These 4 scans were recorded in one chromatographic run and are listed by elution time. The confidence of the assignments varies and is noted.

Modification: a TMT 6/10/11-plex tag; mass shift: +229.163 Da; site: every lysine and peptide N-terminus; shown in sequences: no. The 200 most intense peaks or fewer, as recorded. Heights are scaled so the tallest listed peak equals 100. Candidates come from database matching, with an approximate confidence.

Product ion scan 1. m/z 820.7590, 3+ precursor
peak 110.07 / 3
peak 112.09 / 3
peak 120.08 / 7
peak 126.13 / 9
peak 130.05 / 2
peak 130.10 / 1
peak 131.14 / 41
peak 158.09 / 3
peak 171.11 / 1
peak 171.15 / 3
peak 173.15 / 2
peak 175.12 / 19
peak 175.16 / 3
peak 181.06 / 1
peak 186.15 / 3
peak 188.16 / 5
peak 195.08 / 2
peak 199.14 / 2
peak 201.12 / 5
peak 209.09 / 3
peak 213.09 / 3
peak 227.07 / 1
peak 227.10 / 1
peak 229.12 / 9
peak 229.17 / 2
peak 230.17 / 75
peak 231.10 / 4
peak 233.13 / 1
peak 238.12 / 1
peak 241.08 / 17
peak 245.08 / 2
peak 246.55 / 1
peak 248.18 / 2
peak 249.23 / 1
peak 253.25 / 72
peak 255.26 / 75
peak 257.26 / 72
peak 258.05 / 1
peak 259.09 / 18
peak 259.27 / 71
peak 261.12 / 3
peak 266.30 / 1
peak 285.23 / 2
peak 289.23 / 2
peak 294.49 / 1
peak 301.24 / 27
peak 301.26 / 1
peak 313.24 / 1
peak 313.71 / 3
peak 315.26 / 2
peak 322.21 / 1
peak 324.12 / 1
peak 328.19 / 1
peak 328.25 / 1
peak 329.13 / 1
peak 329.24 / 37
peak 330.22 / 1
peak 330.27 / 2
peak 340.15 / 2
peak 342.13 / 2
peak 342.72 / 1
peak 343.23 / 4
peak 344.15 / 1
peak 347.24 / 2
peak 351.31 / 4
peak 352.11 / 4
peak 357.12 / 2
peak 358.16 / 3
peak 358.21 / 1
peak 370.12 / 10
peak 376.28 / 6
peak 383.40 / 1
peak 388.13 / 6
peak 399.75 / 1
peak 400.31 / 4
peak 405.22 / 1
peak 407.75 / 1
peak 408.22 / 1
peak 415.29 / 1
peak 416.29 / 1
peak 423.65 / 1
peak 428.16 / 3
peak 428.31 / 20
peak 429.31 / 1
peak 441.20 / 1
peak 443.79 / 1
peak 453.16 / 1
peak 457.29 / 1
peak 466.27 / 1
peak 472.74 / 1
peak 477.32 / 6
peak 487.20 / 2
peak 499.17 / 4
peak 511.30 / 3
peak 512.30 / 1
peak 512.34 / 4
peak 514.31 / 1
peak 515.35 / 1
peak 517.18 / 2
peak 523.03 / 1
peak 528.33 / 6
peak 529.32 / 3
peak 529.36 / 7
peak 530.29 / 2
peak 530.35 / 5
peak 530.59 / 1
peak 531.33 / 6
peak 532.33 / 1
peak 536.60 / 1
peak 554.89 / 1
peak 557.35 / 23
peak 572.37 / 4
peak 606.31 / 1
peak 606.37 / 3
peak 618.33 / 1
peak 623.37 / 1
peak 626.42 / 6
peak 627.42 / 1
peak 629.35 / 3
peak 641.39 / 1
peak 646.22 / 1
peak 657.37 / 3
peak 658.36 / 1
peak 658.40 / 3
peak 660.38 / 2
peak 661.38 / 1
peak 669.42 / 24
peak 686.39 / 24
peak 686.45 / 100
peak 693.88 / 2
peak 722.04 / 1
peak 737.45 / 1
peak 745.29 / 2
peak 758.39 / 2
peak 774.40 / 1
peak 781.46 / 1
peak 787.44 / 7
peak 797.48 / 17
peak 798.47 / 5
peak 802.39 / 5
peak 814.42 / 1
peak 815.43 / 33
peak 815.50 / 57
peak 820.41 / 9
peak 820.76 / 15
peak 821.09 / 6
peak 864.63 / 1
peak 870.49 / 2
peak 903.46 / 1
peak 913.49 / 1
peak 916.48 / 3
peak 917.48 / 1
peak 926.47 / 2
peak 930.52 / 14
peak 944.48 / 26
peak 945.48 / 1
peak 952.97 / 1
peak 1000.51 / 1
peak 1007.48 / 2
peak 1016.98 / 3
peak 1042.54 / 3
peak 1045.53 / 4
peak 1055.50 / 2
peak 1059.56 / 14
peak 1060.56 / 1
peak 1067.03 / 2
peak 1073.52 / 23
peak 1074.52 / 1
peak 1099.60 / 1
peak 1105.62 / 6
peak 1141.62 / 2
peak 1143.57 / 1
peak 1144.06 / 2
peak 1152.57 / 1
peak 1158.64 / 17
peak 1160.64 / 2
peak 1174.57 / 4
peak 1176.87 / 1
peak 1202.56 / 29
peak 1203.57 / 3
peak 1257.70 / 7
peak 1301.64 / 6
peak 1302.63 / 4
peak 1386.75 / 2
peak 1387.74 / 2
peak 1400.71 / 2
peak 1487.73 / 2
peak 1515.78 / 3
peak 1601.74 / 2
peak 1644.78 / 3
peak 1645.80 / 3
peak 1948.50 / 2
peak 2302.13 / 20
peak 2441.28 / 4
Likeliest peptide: VVEEEEEEVVEDEPGKR selected as M+1 0.99
Modifications: only the fixed ones
Molecular formula: C99[13C]8H173N23[15N]2O40
Monoisotopic mass: 2458.2481 Da
Bonds covered: 14 of 16
Protein: Cupin type-1 domain-containing protein (KIW84_032049, A0A9D4XTC5)
Organism: Pisum sativum
Fragment ions:
  112.09 Imm-R-NH3
  126.13 reporter ion
  131.14 reporter ion
  158.09 y1-NH3+
  171.15 VV-CO internal
  175.12 y1+
  199.14 VV internal
  201.12 VE-CO internal
  209.09 EP-H2O internal
  227.07 ED-H2O internal
  227.10 EP internal
  229.12 VE internal
  230.17 cleaved tag
  231.10 EE-CO internal
  241.08 EE-H2O internal
  245.08 ED internal
  259.09 EE internal
  301.24 a1+
  324.12 DEP-H2O internal
  328.19 EVV internal
  329.24 b1+
  340.15 VEE-H2O internal
  342.13 DEP internal
  344.15 VED internal
  358.16 VEE internal
  370.12 EEE-H2O internal
  388.13 EEE internal
  400.31 a2+
  415.29 GK internal
  416.29 GK internal 13C
  428.31 b2+
  429.31 b2+ 13C
  487.20 VEEE internal
  512.34 PGK internal
  515.35 y2-NH3+
  517.18 EEEE internal
  529.36 a3+
  530.29 y7++
  557.35 b3+
  572.37 y3-NH3+
  629.35 y9++
  641.39 EPGK internal
  658.40 a4+
  669.42 y4-NH3+
  686.39 b4+
  686.45 y4+
  693.88 y10++
  758.39 y11++
  787.44 a5+
  797.48 y5-H2O+
  798.47 y5-NH3+
  814.42 precursor-H2O+++
  815.43 b5+
  815.50 y5+
  913.49 y6-NH3+
  916.48 a6+
  917.48 a6+ 13C
  926.47 b6-H2O+
  930.52 y6+
  944.48 b6+
  945.48 b6+ 13C
  1007.48 y15-H2O++
  1042.54 y7-NH3+
  1045.53 a7+
  1055.50 b7-H2O+
  1059.56 y7+
  1060.56 y7+ 13C
  1073.52 b7+
  1074.52 b7+ 13C
  1158.64 y8+
  1174.57 a8+
  1202.56 b8+
  1203.57 b8+ 13C
  1257.70 y9+
  1301.64 b9+
  1302.63 b9+ 13C
  1386.75 y10+
  1387.74 y10+ 13C
  1400.71 b10+
  1515.78 y11+
  1644.78 b12+

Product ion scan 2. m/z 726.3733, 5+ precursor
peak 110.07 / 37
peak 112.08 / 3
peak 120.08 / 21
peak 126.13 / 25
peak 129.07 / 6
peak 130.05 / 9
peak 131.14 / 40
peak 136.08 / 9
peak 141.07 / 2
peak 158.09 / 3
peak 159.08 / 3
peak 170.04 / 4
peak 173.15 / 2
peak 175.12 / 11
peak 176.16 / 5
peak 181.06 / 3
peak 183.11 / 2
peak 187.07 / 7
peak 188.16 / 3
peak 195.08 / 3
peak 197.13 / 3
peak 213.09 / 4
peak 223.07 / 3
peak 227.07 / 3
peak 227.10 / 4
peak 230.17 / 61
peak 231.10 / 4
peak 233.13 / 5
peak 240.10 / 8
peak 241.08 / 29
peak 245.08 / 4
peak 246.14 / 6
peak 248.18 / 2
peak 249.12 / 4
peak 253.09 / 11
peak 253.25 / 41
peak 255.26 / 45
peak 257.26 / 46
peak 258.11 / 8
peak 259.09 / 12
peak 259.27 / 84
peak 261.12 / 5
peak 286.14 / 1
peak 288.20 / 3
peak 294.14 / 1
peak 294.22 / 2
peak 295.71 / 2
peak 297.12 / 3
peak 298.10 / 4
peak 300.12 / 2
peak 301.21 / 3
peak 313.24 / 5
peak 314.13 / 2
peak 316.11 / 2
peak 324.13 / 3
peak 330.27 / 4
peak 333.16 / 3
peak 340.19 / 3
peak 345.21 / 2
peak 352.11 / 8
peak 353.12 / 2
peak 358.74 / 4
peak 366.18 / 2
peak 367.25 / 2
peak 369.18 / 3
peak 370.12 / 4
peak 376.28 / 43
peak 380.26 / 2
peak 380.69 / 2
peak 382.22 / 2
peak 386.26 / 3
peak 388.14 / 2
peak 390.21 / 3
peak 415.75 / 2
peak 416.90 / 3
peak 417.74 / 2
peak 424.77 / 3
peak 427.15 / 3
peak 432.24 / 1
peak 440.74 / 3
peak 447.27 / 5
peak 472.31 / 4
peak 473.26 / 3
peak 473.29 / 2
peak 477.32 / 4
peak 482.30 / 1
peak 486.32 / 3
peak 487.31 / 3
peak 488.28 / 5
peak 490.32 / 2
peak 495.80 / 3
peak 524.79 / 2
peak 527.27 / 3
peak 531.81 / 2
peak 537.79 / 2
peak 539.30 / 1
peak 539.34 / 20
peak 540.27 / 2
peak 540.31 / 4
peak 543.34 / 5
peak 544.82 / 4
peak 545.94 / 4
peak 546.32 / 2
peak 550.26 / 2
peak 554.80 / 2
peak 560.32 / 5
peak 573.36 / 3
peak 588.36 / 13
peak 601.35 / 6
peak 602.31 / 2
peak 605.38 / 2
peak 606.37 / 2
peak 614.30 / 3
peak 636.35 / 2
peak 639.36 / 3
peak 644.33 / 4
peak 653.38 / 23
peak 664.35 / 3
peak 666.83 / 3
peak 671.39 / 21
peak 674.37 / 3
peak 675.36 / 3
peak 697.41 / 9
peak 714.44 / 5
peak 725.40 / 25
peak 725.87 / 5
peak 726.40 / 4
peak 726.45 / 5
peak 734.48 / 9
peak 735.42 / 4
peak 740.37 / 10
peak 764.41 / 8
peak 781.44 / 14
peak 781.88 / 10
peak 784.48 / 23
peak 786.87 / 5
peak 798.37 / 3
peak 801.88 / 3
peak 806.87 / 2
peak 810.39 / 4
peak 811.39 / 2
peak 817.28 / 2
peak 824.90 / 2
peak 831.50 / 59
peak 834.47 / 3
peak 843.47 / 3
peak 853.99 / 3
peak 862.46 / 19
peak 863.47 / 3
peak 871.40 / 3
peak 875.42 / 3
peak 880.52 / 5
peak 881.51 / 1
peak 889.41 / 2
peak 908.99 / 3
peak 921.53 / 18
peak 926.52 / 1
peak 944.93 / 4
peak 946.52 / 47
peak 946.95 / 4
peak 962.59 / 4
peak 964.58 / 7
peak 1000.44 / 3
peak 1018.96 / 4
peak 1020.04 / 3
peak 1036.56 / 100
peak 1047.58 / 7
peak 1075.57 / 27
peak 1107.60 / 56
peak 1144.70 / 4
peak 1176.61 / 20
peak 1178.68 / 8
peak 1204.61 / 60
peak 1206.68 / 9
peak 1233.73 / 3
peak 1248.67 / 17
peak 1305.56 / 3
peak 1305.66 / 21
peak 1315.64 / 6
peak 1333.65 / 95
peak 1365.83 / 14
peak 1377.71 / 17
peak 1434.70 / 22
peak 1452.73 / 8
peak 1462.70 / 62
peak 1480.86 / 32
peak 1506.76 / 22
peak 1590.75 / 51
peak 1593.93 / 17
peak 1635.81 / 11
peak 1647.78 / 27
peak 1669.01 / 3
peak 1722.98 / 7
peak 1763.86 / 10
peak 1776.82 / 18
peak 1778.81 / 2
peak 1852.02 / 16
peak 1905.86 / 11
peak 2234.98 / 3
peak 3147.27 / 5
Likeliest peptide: KEDDEEEEQGEEEIN(+0.98)KQVQNYK 0.98
Modifications: deamidation on N15
Molecular formula: C143[13C]16H251N33[15N]4O58
Monoisotopic mass: 3626.8247 Da
Mass error: +1.5 ppm
Bonds covered: 20 of 21
Fragment ions:
  126.13 reporter ion
  131.14 reporter ion
  136.08 Imm-Y
  230.17 cleaved tag
  294.22 b1++
  298.10 GEE-H2O internal
  316.11 GEE internal
  358.74 b2++
  370.12 EEE-H2O internal
  376.28 y1+
  388.14 EEE internal
  539.34 y2+
  601.35 N(+0.98)KQ internal
  653.38 y3+
  714.44 IN(+0.98)KQ internal
  764.41 y4-NH3+
  781.44 y4+
  786.87 b9-H2O++
  831.50 b3+
  880.52 y5+
  881.51 y5+ 13C
  926.52 y11++
  944.93 b12-NH3++
  946.52 b4+
  1047.58 a5+
  1075.57 b5+
  1176.61 a6+
  1204.61 b6+
  1305.66 a7+
  1315.64 b7-H2O+
  1333.65 b7+
  1365.83 y7+
  1434.70 a8+
  1462.70 b8+
  1480.86 y8+
  1590.75 b9+
  1593.93 y9+
  1647.78 b10+
  1722.98 y10+
  1776.82 b11+
  1852.02 y11+
  1905.86 b12+

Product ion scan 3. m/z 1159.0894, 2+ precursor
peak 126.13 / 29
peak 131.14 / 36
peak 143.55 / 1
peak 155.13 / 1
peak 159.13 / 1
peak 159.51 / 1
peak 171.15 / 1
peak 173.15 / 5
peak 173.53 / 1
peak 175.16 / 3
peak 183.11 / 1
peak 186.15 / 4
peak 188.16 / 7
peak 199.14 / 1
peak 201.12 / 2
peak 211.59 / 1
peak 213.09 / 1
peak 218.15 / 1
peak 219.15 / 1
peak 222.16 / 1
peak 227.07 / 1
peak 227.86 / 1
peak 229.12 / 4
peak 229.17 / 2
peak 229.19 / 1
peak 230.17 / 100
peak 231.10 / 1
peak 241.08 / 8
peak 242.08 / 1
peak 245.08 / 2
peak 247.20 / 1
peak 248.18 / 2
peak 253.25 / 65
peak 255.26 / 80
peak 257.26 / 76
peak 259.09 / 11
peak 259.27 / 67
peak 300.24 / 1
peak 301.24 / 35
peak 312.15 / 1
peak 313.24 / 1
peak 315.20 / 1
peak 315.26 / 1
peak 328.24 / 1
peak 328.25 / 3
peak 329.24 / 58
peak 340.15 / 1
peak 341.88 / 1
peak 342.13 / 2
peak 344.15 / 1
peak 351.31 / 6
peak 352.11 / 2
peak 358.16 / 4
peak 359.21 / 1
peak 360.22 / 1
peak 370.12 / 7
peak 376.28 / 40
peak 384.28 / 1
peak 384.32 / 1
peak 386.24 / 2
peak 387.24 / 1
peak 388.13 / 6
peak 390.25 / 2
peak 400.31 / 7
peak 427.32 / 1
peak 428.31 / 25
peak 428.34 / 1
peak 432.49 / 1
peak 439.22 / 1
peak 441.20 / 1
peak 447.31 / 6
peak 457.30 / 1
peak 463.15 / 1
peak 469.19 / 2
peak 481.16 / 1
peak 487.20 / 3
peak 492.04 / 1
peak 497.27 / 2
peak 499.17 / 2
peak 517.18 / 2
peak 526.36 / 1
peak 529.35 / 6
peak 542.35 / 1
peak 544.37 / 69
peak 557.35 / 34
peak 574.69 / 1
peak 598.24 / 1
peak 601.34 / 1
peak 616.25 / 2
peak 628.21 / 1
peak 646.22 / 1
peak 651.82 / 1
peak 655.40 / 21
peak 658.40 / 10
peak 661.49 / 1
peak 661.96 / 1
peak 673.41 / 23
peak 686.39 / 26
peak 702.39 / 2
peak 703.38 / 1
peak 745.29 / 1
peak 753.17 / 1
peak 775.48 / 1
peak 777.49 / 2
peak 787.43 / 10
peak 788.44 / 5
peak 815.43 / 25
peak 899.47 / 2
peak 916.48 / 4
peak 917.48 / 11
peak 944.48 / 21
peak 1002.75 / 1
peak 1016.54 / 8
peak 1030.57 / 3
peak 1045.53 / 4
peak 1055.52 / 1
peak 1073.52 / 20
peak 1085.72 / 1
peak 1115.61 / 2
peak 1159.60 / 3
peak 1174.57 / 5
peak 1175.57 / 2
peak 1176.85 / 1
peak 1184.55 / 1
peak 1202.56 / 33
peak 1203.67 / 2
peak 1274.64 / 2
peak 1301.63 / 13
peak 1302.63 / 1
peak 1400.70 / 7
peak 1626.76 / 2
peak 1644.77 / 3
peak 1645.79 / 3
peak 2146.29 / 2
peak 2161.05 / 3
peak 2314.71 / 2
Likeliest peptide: no confident match

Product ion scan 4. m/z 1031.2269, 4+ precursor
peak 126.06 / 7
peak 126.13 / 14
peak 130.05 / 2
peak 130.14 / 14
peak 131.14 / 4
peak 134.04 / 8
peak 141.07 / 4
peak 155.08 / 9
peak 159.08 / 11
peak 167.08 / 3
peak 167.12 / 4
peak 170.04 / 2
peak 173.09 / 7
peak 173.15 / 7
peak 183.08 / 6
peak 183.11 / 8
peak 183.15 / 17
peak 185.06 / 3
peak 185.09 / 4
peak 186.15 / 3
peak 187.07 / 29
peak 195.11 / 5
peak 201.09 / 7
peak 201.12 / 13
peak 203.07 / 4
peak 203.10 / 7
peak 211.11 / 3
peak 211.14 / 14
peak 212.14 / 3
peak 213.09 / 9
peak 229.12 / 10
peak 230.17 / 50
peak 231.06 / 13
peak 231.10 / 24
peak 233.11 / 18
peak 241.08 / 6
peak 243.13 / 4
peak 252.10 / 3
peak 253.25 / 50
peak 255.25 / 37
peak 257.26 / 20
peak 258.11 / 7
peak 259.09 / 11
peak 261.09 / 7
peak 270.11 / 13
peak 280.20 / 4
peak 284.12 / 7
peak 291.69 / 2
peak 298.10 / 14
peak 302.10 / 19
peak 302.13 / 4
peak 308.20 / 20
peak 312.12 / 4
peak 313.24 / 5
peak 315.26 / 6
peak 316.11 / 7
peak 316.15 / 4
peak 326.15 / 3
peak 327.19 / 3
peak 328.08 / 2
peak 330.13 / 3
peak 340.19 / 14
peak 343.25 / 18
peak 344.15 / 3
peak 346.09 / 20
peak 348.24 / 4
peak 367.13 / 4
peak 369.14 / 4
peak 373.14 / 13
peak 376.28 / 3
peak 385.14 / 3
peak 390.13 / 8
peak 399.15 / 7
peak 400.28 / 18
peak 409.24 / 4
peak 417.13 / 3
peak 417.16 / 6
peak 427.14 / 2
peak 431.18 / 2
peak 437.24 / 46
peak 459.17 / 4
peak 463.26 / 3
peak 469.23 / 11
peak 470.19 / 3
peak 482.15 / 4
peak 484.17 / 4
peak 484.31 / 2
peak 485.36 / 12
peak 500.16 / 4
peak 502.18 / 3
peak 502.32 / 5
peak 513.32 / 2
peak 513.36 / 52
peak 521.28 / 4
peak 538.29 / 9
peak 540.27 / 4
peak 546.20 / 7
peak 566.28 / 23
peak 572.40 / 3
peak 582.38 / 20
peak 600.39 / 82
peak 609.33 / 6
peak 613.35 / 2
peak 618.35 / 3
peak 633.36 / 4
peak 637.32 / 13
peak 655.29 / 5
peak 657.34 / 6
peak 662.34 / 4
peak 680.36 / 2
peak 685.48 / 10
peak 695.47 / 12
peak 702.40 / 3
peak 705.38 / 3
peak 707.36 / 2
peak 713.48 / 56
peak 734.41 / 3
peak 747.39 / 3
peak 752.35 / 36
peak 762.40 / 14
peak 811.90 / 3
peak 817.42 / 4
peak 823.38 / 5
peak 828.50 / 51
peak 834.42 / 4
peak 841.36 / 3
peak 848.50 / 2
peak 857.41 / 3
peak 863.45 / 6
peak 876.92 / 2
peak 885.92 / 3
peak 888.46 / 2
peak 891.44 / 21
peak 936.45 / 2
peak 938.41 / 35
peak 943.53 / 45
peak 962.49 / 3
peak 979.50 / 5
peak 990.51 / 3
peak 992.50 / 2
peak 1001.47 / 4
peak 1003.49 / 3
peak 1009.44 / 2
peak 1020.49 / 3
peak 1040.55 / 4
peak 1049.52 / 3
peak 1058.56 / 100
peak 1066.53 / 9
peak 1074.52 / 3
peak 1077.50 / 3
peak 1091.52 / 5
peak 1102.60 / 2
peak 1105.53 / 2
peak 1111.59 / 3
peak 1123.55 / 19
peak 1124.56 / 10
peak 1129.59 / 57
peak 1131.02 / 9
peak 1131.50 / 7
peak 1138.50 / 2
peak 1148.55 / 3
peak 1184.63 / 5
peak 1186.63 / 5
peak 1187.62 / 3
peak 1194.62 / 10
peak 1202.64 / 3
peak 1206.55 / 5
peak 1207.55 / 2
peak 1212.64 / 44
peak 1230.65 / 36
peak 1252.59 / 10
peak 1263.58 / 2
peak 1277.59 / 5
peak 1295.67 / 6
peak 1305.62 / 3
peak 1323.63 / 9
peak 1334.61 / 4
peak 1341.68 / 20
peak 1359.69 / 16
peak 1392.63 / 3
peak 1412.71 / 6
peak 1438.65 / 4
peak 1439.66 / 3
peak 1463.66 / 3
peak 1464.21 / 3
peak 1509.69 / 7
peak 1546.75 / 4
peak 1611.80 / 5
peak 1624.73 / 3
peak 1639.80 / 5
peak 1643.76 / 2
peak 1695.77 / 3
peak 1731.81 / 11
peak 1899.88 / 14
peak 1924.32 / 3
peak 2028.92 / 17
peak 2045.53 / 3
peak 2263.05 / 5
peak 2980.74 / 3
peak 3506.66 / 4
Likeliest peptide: LGLSIDDDAVEADADMPPLEEADADAEGSKMEEVD selected as M+1 0.90
Modifications: only the fixed ones
Molecular formula: C166[13C]8H276N38[15N]2O70S2
Monoisotopic mass: 4119.8917 Da
Bonds covered: 20 of 34
Protein: Heat shock cognate protein 80 (KIW84_020137, A0A9D4Y8V2)
Organism: Pisum sativum
Fragment ions:
  126.13 reporter ion
  130.14 reporter ion
  131.14 reporter ion
  134.04 y1+
  230.17 cleaved tag
  233.11 y2+
  258.11 ADA internal
  298.10 EAD-H2O internal
  302.10 DDA internal
  308.20 PPL internal
  312.12 EEA-H2O internal
  315.26 a1+
  316.11 EAD internal
  316.15 SID internal
  326.15 MPP internal
  330.13 EEA internal
  340.19 PLE internal
  343.25 b1+
  344.15 y3-H2O+
  346.09 DDD internal
  373.14 ADAD internal
  390.13 MEE internal
  400.28 b2+
  417.13 DDDA internal
  431.18 SIDD internal
  437.24 PPLE internal
  459.17 IDDD internal
  469.23 PLEE internal
  484.31 GSK-H2O internal
  485.36 a3+
  502.32 GSK internal
  513.36 b3+
  540.27 PLEEA internal
  566.28 PPLEE internal
  572.40 a4+
  582.38 b4-H2O+
  600.39 b4+
  618.35 KME internal
  633.36 GSKM internal
  637.32 PPLEEA internal
  655.29 PLEEAD internal
  685.48 a5+
  695.47 b5-H2O+
  705.38 SKME internal
  713.48 b5+
  747.39 KMEE internal
  828.50 b6+
  943.53 b7+
  979.50 y6+
  1040.55 b8-H2O+
  1058.56 b8+
  1066.53 y7+
  1105.53 y8-H2O+
  1111.59 b9-H2O+
  1123.55 y8+
  1129.59 b9+
  1131.02 y19++
  1252.59 y9+
  1305.62 y10-H2O+
  1323.63 y10+
  1438.65 y11+
  1439.66 y11+ 13C
  1509.69 y12+
  1624.73 y13+

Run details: Sample source (organism): Lathyrus oleraceus subsp. oleraceus. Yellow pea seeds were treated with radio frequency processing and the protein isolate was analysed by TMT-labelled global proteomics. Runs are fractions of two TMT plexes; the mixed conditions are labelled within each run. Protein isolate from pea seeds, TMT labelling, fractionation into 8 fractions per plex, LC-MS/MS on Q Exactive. The sample: material: seed protein isolate. Proteins were cut into peptides with trypsin. The mass spectrometer was Q Exactive.